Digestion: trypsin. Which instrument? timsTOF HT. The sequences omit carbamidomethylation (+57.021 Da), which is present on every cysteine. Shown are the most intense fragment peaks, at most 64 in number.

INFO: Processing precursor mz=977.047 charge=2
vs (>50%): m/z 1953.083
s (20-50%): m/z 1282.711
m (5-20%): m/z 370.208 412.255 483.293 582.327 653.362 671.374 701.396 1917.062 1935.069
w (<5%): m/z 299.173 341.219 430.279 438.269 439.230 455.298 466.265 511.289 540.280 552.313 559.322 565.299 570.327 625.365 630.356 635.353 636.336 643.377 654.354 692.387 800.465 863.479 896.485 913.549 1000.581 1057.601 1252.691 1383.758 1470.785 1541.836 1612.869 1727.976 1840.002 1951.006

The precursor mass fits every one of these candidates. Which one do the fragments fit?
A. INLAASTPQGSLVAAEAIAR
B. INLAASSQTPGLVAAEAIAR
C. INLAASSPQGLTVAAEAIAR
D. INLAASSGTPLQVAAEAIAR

The peptide is INLAASTPQGSLVAAEAIAR (A). Matching the b and y ions to the spectrum gives 23 for A, 18 for B, 17 for C and 17 for D.

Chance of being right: 99%
Fragment matches:
430.279 y4
559.322 y5
630.356 y6
701.396 y7
800.465 y8
913.549 y9
1000.581 y10
1057.601 y11
1282.711 y13
1383.758 y14
692.387 y14++
1470.785 y15
1541.836 y16
1612.869 y17
863.479 y18++
1840.002 y19
341.219 b3
412.255 b4
483.293 b5
570.327 b6
671.374 b7
896.485 b9
1252.691 b13
466.265 b5-NH3
552.313 b6-H2O
653.362 b7-H2O
654.354 b7-NH3
455.298 a5
643.377 a7
1953.083 parent
299.173 internal NLA
370.208 internal NLAA
582.327 internal PQGSLV